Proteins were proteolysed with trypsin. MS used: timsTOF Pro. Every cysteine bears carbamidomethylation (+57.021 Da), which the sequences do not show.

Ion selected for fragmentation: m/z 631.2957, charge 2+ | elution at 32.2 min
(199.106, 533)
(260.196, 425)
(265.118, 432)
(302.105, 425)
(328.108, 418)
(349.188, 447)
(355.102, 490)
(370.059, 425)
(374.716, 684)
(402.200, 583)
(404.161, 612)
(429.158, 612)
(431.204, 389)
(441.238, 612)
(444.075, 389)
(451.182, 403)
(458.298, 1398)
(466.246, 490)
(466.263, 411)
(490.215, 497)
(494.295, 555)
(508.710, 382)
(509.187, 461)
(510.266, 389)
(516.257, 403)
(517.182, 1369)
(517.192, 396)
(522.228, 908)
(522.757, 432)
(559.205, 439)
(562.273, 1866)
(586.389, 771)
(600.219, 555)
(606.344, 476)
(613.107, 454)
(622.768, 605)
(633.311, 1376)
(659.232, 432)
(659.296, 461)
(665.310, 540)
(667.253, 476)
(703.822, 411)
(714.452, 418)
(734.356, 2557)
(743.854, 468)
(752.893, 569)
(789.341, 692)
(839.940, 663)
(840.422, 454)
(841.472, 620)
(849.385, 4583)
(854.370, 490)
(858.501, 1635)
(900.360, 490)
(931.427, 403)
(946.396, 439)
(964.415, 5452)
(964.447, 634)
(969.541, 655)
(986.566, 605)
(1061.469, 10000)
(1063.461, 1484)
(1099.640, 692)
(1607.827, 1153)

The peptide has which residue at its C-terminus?
It is arginine (R).

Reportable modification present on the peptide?
No reportable modification.

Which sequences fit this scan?
SLPDDTANCLR (prob. 99%)

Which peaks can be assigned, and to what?
y9+ = 1061.469, y8+ = 964.415, y7+ = 849.385, y6+ = 734.356, y4+ = 562.273, y5+ = 633.311, y9-H2O++ = 522.228, internal PDDT = 429.158, y8-H2O+ = 946.396, y3-NH3+ = 431.204

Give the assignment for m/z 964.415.
You are looking at y8+ at m/z 964.415, which corresponds to the last 8 residues (DDTANCLR), charge 1+.